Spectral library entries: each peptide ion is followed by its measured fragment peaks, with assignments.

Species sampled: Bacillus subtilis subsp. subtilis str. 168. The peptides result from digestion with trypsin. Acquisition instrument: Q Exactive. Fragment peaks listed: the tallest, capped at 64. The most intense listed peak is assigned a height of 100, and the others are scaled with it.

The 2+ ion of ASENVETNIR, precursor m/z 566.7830
{100.526, 3},
{102.055, 23} = Imm-E,
{108.991, 3},
{113.071, 5},
{116.071, 5},
{120.048, 8},
{120.081, 4},
{124.040, 9},
{129.103, 4},
{131.082, 23} = a2,
{131.092, 3},
{136.076, 12},
{141.066, 29} = b2-H2O,
{159.077, 15} = b2,
{184.072, 3},
{185.130, 4},
{186.023, 4},
{186.124, 11},
{189.087, 10} = internal-SE-CO,
{192.069, 3},
{199.072, 10} = internal-SE-H2O,
{205.064, 4},
{212.020, 6},
{212.043, 4},
{217.082, 9} = internal-SE,
{219.112, 6},
{224.041, 9},
{226.083, 12} = internal-EN-H2O,
{227.066, 6},
{228.098, 8},
{230.991, 3},
{244.093, 12} = internal-EN,
{270.108, 14} = b3-H2O,
{280.129, 6},
{283.110, 9},
{288.118, 5} = b3,
{288.203, 9} = y2,
{315.097, 3},
{327.133, 6},
{331.124, 6} = internal-SEN,
{357.143, 4},
{402.158, 5} = b4,
{402.246, 6} = y3,
{456.209, 5},
{463.231, 3},
{474.171, 4},
{503.293, 47} = y4,
{554.226, 5},
{614.320, 12} = y5-H2O,
{632.335, 100} = y5,
{731.406, 33} = y6,
{845.450, 39} = y7,
{974.489, 9} = y8
Estimated probability: 0.99

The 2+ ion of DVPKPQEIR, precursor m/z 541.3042
{110.072, 4},
{127.087, 4},
{129.102, 80},
{130.086, 2},
{136.076, 5},
{139.977, 2},
{142.086, 2},
{147.113, 7},
{175.119, 10} = y1,
{187.108, 55} = a2,
{199.180, 5},
{212.197, 6},
{212.221, 4},
{215.103, 5} = b2,
{224.039, 2},
{226.155, 51} = internal-PK,
{239.113, 4},
{244.165, 5},
{288.203, 12} = y2,
{301.065, 6},
{304.849, 1},
{331.957, 2},
{385.729, 4} = y6++,
{451.999, 2},
{468.254, 2},
{471.070, 11},
{511.798, 2},
{642.357, 100} = y5,
{703.923, 2},
{770.450, 7} = y6,
{842.493, 5},
{867.507, 47} = y7
Estimated probability: 0.99

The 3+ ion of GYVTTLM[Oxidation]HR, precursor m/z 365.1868
{102.056, 2},
{110.072, 9} = Imm-H,
{112.077, 2},
{119.050, 3},
{120.081, 13},
{128.107, 10},
{129.103, 8},
{130.087, 13},
{130.345, 2},
{136.076, 100} = Imm-Y,
{141.066, 3},
{147.113, 6},
{152.072, 5},
{155.120, 2},
{157.097, 4},
{159.114, 3},
{173.129, 16} = internal-VT-CO,
{175.105, 2},
{175.121, 17} = y1,
{183.114, 5} = internal-VT-H2O,
{185.093, 5} = internal-TT-H2O,
{186.090, 2},
{187.144, 19} = internal-TL-CO,
{193.097, 79} = a2,
{197.128, 12} = internal-TL-H2O,
{199.181, 19},
{201.123, 8} = internal-VT,
{202.108, 9},
{203.103, 6} = internal-TT,
{209.091, 2},
{210.401, 19},
{211.145, 2},
{215.139, 13} = internal-TL,
{218.047, 3},
{221.092, 8} = b2,
{235.072, 6},
{235.144, 2},
{245.187, 3},
{246.133, 2},
{283.138, 2},
{284.161, 2},
{294.148, 4},
{298.178, 3} = internal-TTL-H2O,
{312.177, 11} = y2,
{316.187, 15} = internal-TTL,
{337.176, 2} = y5++,
{374.229, 4},
{387.704, 3} = y6++,
{395.216, 10} = y3-CH4SO,
{402.212, 2},
{429.271, 17},
{440.290, 6},
{459.213, 7} = y3,
{502.300, 5},
{504.285, 9},
{508.302, 8} = y4-CH4SO,
{556.300, 4},
{572.298, 8} = y4,
{609.348, 15} = y5-CH4SO,
{616.367, 2},
{657.355, 3},
{673.345, 11} = y5,
{710.396, 4} = y6-CH4SO,
{774.383, 5} = y6
Estimated probability: 0.99

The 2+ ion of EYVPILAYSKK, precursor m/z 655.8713
{102.055, 4} = a1,
{110.071, 11},
{115.051, 3},
{119.049, 10},
{120.081, 4},
{129.102, 25} = y1-H2O,
{130.086, 4} = y1-NH3,
{136.076, 100} = Imm-Y,
{136.087, 2},
{138.092, 3},
{138.669, 2},
{143.118, 6},
{145.061, 4},
{147.113, 7} = y1,
{159.077, 2},
{165.055, 15},
{171.112, 16},
{173.056, 2},
{173.129, 5},
{175.119, 6},
{182.082, 21},
{183.149, 11} = internal-PI-CO,
{187.071, 2},
{187.144, 4},
{192.069, 10},
{197.129, 7} = internal-VP,
{198.087, 2},
{199.180, 9} = internal-IL-CO,
{201.123, 4},
{209.139, 4},
{211.144, 11} = internal-PI,
{211.916, 4},
{216.097, 7},
{224.041, 23},
{227.175, 4} = internal-IL,
{230.078, 7},
{237.134, 5},
{238.968, 2},
{242.151, 6},
{247.107, 7},
{265.119, 53} = a2,
{269.124, 6},
{275.102, 8} = b2-H2O,
{279.096, 4},
{287.134, 10},
{293.113, 50} = b2,
{305.009, 2},
{311.171, 7},
{317.108, 4},
{324.226, 3} = internal-PIL,
{330.109, 3},
{344.158, 2},
{345.102, 2},
{362.240, 4} = y3,
{444.565, 2},
{460.284, 11} = y8++,
{525.303, 3} = y4,
{526.254, 2},
{596.333, 4},
{709.419, 13} = y6,
{822.502, 5} = y7,
{838.418, 2},
{919.560, 83} = y8,
{1074.545, 4}
Estimated probability: 0.99

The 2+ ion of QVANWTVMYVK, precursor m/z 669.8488
{101.071, 3} = a1,
{104.053, 3} = Imm-M,
{110.072, 100},
{120.081, 13},
{129.102, 12} = y1-H2O,
{130.065, 3},
{130.087, 11} = y1-NH3,
{136.076, 26} = Imm-Y,
{138.091, 4},
{141.066, 3},
{147.113, 19} = y1,
{155.118, 5},
{159.092, 6} = Imm-W,
{166.098, 38},
{167.092, 6},
{173.128, 2},
{178.061, 3},
{181.097, 5},
{182.129, 14},
{183.113, 28},
{185.165, 3},
{186.087, 8},
{193.110, 7},
{194.093, 9},
{195.088, 30},
{200.140, 40} = a2,
{207.113, 3},
{209.092, 6},
{210.124, 8} = b2-H2O,
{217.134, 11},
{228.135, 10} = b2,
{233.165, 3},
{240.118, 6},
{245.128, 9},
{246.181, 9} = y2,
{281.161, 4} = b3-H2O,
{282.144, 4} = b3-NH3,
{351.167, 4},
{392.195, 3},
{395.202, 3} = b4-H2O,
{396.185, 3} = b4-NH3,
{409.244, 10} = y3,
{540.286, 13} = y4,
{554.273, 3},
{582.266, 3} = b5-NH3,
{639.358, 6} = y5,
{664.321, 4},
{689.838, 3},
{740.399, 14} = y6,
{762.871, 5},
{763.378, 7},
{781.397, 6} = b7-H2O,
{912.435, 7} = b8-H2O,
{919.436, 4},
{926.480, 9} = y7,
{1040.520, 7} = y8,
{1075.499, 9} = b9-H2O,
{1111.559, 24} = y9,
{1304.632, 6},
{1320.669, 10},
{1825.875, 9},
{1852.923, 4},
{1879.891, 29},
{1988.962, 14}
Estimated probability: 0.99

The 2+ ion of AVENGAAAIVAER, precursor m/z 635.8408
{102.055, 10} = Imm-E,
{129.102, 15},
{130.065, 61},
{130.086, 11},
{143.118, 100} = a2,
{143.831, 3},
{147.113, 12},
{157.133, 48} = internal-AI-CO,
{170.061, 25},
{171.113, 49} = b2,
{175.119, 19} = y1,
{185.129, 15} = internal-AI,
{201.085, 5} = internal-AE,
{215.139, 4},
{218.150, 18},
{224.042, 9},
{226.083, 9} = internal-EN-H2O,
{243.109, 4} = internal-NGA,
{244.092, 6} = internal-EN,
{272.160, 6} = a3,
{283.104, 10},
{299.100, 16},
{300.156, 6} = b3,
{304.162, 4} = y2,
{304.967, 6},
{309.121, 6},
{327.129, 9},
{329.182, 11},
{342.966, 4},
{347.191, 10},
{354.141, 10},
{375.199, 11} = y3,
{379.090, 3},
{454.196, 6} = b5-NH3,
{467.143, 10},
{474.266, 20} = y4,
{516.246, 11},
{587.350, 12} = y5,
{611.171, 7},
{647.189, 4},
{658.391, 32} = y6,
{729.424, 47} = y7,
{774.950, 4},
{800.458, 10} = y8,
{822.258, 4},
{857.484, 31} = y9,
{954.499, 4} = y10-NH3,
{971.526, 36} = y10,
{1005.208, 6},
{1083.546, 6} = y11-NH3,
{1084.566, 4},
{1100.557, 26} = y11
Estimated probability: 0.99